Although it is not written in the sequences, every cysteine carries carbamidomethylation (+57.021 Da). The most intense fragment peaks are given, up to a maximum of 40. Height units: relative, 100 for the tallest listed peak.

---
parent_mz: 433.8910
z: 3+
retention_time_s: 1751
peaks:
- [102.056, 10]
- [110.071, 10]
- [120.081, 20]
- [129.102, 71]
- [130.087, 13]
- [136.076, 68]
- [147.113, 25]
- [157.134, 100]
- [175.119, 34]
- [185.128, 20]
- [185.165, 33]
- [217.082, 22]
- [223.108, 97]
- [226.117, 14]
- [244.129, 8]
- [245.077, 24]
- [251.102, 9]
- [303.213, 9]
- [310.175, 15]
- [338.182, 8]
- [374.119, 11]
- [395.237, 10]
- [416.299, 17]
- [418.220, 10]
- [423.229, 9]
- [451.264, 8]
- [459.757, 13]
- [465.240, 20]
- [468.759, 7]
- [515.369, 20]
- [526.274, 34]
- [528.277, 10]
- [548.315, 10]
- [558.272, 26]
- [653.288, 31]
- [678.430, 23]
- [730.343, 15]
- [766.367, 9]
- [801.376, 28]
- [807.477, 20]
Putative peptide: ALADKASDAFYK
Reliability: 99%
Could also be: n/a
Formula: C59H90N14O19
Calculated monoisotopic mass: 1298.6507 Da
Mass error: +0.4 ppm
Explained intensity: 46%
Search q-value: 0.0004
Observed mass: 1298.651 Da
Annotation: 157.134 = a2; 129.102 = y1-H2O; 136.076 = immonium Y; 801.376 = y7; 558.272 = y10²⁺; 147.113 = y1; 185.128 = b2; 120.081 = immonium F; 465.240 = y8²⁺; 310.175 = y2; 730.343 = y6; 130.087 = y1-NH3; 528.277 = y4

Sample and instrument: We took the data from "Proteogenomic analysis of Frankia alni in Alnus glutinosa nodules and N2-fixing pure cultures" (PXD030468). Conditions of this sample: organism: Frankia alni; strain: ACN14a. Proteins were subjected to digestion with trypsin. The instrument was Q Exactive HF.